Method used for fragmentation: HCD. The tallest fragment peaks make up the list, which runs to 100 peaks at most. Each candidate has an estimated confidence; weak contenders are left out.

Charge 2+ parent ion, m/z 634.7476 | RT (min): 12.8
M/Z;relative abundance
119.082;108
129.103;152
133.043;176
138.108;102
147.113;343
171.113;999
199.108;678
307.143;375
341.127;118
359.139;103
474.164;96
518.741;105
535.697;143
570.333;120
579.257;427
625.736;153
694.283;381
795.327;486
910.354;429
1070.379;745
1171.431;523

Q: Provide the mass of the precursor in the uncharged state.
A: 1267.481 Da = 2 × (m/z − 1.00728).

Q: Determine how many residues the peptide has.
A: It has 11 residues.

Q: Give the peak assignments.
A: [(147.113, "y1 +K"), (307.143, "y2 +C[+57.0215]"), (579.257, "y5 +SGQ"), (694.283, "y6 +D"), (795.327, "y7 +T"), (910.354, "y8 +D"), (1070.379, "y9 +C[+57.0215]"), (535.697, "y9++"), (1171.431, "y10 +T"), (199.108, "b2 +PT"), (359.139, "b3 +C[+57.0215]"), (474.164, "b4 +D"), (129.103, "y1-H2O"), (341.127, "b3-H2O"), (171.113, "a2"), (625.736, "precursor-H2O++"), (133.043, "imm(C(cam))")]

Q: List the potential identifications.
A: PTC[+57.0215]DTDSGQC[+57.0215]K
Estimated confidence: high

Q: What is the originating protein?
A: Laminin subunit alpha-5 (LAMA5, O15230), residues 1541 to 1551.

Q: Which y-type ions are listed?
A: y1, y2, y5, y6, y7, y8, y9 and y10.